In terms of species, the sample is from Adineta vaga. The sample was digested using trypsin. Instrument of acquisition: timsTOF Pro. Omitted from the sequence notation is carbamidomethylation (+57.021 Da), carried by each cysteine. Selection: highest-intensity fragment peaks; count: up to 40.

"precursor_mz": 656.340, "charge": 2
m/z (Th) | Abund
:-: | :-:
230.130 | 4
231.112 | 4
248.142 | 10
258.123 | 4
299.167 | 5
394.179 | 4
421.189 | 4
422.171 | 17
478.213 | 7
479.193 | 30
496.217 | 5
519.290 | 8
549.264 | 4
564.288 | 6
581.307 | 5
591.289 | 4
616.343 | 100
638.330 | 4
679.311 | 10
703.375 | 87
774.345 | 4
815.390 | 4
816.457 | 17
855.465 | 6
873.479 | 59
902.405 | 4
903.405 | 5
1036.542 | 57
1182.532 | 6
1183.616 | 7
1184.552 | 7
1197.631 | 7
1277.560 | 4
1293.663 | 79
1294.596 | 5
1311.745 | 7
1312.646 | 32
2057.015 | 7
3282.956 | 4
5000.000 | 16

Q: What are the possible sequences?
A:
- QFYGLSPGSLSR [confident]

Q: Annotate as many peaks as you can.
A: 248.14: a2, 258.12: b2-H2O, 421.19: b3-H2O, 422.17: b3-NH3, 478.21: b4-H2O, 479.19: b4-NH3, 496.22: b4, 519.29: y5, 591.29: b5-H2O, 616.34: y6, 679.31: b6-NH3, 703.38: y7, 816.46: y8, 855.47: y9-H2O, 873.48: y9, 1036.54: y10, 1183.62: y11

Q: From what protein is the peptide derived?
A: Protein-glucosylgalactosylhydroxylysine glucosidase (XAT740_LOCUS12342, A0A814FRP1, Adineta ricciae), residues 300 to 311; number of other genes with the same peptide: 8.

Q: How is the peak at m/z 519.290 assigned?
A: The identity of the m/z 519.290 peak is y5: the last 5 residues (GSLSR), charge 1+.

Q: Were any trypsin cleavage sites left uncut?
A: No missed sites.

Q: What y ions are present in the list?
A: y5, y6, y7, y8, y9, y10 and y11.